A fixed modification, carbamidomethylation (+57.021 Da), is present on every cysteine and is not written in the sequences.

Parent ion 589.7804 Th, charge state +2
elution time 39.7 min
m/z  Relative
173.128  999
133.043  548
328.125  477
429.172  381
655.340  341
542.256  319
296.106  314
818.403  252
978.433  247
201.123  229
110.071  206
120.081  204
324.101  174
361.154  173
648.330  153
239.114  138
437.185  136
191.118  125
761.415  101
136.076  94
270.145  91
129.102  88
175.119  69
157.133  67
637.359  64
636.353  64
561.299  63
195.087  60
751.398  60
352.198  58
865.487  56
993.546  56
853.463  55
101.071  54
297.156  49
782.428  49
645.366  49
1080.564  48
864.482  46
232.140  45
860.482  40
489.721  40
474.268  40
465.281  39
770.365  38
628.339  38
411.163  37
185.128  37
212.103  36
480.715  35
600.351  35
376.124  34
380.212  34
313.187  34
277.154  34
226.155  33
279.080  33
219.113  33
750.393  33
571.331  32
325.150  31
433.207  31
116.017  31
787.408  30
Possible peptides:
1. SLCYIITHGD, confident, 99%
Mods: only the fixed ones; Formula: C51H79N13O17S; Precursor mass error: +2.1 ppm; Backbone bonds with an ion: 6 of 9; Precursor neutral mass: 1177.546 Da; Cleavage: one end was not made by the enzyme
Fragment ions: 110.071 (H immonium); 133.043 (C(cam) immonium); 136.076 (Y immonium); 173.128 (a2); 195.087 (internal HG); 201.123 (b2); 239.114 (internal TH); 277.154 (internal YI); 296.106 (internal CY-CO); 324.101 (internal CY); 328.125 (y3); 352.198 (internal ITH); 361.154 (b3); 411.163 (y4-H2O); 429.172 (y4); 437.185 (internal LCY); 465.281 (internal IITH); 480.715 (y8-H2O(2+)); 489.721 (y8(2+)); 542.256 (y5); 655.340 (y6); 818.403 (y7); 978.433 (y8)

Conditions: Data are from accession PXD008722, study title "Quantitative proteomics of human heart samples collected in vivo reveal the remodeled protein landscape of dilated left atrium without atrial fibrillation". Organism(s): Homo sapiens. Sample conditions: material: right atrium biopsy; clinical group: mitral valve regurgitation; fraction: 1. Protease for the digest: trypsin. These are HCD spectra acquired on Q Exactive.